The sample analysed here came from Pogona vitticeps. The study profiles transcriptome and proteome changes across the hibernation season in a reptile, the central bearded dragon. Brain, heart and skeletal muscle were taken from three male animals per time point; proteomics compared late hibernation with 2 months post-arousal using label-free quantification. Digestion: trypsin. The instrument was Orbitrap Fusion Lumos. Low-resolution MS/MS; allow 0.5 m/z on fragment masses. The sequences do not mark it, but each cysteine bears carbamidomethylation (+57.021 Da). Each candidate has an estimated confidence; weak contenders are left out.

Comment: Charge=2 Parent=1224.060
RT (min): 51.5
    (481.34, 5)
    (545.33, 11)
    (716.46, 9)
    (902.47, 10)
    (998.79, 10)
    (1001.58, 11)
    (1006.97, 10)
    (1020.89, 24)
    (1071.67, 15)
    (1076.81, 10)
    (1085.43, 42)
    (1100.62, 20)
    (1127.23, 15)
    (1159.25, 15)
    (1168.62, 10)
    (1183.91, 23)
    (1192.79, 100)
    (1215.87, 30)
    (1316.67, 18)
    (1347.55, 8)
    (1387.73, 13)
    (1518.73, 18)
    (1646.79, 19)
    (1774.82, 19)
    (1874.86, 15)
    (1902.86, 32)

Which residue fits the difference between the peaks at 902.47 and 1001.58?
A gap of 99.11 fits valine (V), residue mass 99.07.

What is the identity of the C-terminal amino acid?
L/I (leucine or isoleucine).

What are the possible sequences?
TIETRDGEVVSEAMQQQHEM(ox)L 0.99

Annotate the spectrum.
b19++ 1085.43 | b17+ 1902.86 | b10+ 1100.62 | b16+ 1774.82 | b15+ 1646.79 | b14+ 1518.73 | b12+ 1316.67 | a17+ 1874.86 | b13+ 1387.73 | y4+ 545.33 | b9+ 1001.58 | b8+ 902.47 | b6+ 716.46 | y11+ 1347.55

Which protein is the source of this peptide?
Desmin (DES, A0A6J0THG0), residues 442 to 462.

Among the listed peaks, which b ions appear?
b6, b8, b9, b10, b12, b13, b14, b15, b16, b17 and b19.

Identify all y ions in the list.
y4 and y11.